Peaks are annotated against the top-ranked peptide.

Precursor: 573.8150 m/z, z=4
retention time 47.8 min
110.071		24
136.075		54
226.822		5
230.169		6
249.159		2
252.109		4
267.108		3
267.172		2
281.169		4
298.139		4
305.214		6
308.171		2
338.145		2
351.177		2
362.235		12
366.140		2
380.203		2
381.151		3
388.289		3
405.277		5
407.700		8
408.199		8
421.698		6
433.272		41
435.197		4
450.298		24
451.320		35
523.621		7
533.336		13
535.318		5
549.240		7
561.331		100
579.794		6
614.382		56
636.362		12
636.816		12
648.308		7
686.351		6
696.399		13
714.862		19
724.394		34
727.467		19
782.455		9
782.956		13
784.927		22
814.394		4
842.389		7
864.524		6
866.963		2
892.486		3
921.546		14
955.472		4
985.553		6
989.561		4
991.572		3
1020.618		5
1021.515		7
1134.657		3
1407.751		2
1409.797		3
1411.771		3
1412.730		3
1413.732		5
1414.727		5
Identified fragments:
561.33 b(3)
614.38 y(2)
136.08 imm Y
433.27 b(2)
451.32 y(1)
724.39 b(4)
110.07 imm H
784.93 y(11)(2+)
727.47 y(3)
714.86 b(11)(2+)
921.55 y(5)
533.34 a(3)
696.40 a(4)
636.82 b(9)(2+)
362.24 b(1)
636.36 y(8)(2+)
408.20 internal HNVG
549.24 internal PAEHN
648.31 internal PAEHNV
523.62 y(11)(3+)
579.79 b(8)(2+)
864.52 y(4)
686.35 b(10)(2+)
305.21 cleaved tag
405.28 a(2)
1020.62 y(6)
298.14 internal PAE
435.20 internal PAEH
252.11 internal HN
892.49 b(6)
267.11 internal EH
1134.66 y(7)
381.15 internal EHN
351.18 internal HNV
338.15 internal AEH
308.17 internal GHL
Ranking:
1. (+304.21)-GAQYPAEHNVGHLYK(+304.21) | 0.99
PTMs: a TMTpro tag on the N-terminus and a TMTpro tag on K15; Formula: C92[13C]14H160N24[15N]4O28; Precursor mass error: +0.0 ppm; Explained intensity: 80%; Bonds covered: 13 of 14; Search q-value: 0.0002; Stretches of unproven order: P5-A6

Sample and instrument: Proteins were proteolysed with trypsin. The spectra were recorded on Orbitrap Fusion Lumos.